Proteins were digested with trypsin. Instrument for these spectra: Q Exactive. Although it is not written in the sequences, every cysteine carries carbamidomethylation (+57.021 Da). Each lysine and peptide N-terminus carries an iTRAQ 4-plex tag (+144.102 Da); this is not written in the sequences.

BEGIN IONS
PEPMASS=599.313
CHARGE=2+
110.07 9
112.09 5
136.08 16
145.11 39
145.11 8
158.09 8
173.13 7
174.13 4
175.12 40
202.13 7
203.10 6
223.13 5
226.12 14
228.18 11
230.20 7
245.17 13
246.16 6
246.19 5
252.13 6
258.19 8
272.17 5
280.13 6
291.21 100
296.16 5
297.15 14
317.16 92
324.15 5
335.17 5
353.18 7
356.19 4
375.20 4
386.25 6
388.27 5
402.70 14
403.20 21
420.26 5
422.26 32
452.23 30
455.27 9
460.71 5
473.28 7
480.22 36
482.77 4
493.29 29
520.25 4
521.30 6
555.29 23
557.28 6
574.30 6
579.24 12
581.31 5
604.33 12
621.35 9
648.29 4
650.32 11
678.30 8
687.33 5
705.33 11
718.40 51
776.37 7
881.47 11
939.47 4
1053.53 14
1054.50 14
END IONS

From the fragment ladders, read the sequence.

For the precursor at m/z 599.313 in charge state 2+, the neutral mass is 1196.611 Da.

Beginning at water plus a proton (19.018), read the y ions from the C-terminus:
y1 291.21: +272.19 = K(+144.10)
y2 422.26: +131.05 = M
y3 493.29: +71.03 = A
y4 621.35: +128.06 = Q
y5 718.40: +97.05 = P
y6 881.47: +163.07 = Y
Interval from the last y ion to the full peptide (MH+): 316.15 = possibly D + G, after taking off the terminal +144.10 (order not shown)

Series: b; read from: N-terminus; start: a proton (1.007):
b1 202.13: +201.12 = G with the terminal +144.10
b2 317.16: +115.03 = D
b3 480.22: +163.06 = Y
b5 705.33: +225.11 = possibly P + Q (order not shown)
b6 776.37: +71.04 = A
Remainder from the last b ion to MH+ minus water: 403.24 = possibly K(+144.10) + M (order not shown)

The peptide that matches is GDYPQAMK, with a calculated mass of 1196.610 Da.

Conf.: almost certain
What each peak is: 291.21 -> y1; 422.26 -> y2; 493.29 -> y3; 621.35 -> y4; 718.40 -> y5; 881.47 -> y6; 202.13 -> b1; 317.16 -> b2; 480.22 -> b3; 705.33 -> b5; 776.37 -> b6; 604.33 -> y4-NH3; 687.33 -> b5-H2O; 174.13 -> a1; 452.23 -> a3; 226.12 -> int PQ; 297.15 -> int PQA; 136.08 -> Imm-Y; 145.11 -> cleaved tag